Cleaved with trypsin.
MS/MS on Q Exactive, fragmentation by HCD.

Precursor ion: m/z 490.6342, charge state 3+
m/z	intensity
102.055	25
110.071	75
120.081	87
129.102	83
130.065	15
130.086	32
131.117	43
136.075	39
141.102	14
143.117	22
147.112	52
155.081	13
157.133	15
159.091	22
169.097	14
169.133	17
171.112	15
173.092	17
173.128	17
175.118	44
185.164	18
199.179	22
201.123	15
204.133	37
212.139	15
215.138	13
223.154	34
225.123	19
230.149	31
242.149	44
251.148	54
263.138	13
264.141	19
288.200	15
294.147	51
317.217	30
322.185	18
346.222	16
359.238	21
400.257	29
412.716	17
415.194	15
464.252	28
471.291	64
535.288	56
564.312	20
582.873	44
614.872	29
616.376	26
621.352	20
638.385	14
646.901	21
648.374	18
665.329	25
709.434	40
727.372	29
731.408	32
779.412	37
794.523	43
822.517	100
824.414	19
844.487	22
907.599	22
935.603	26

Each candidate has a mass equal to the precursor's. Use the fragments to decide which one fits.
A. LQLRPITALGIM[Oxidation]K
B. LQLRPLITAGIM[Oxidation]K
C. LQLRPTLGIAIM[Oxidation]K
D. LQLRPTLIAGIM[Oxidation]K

D = LQLRPTLIAGIM[Oxidation]K.

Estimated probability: 99%
Peak identities: 129.102 -> y1-H2O, 130.086 -> y1-NH3, 147.112 -> y1, 225.123 -> b2-NH3, 230.149 -> y2-CH4SO, 242.149 -> b2, 294.147 -> y2, 400.257 -> y4-CH4SO, 464.252 -> y4, 471.291 -> y5-CH4SO, 535.288 -> y5, 582.873 -> y11-CH4SO(2+), 614.872 -> y11(2+), 648.374 -> y6, 709.434 -> b6, 794.523 -> a7, 822.517 -> b7, 844.487 -> y8-H2O, 907.599 -> a8, 935.603 -> b8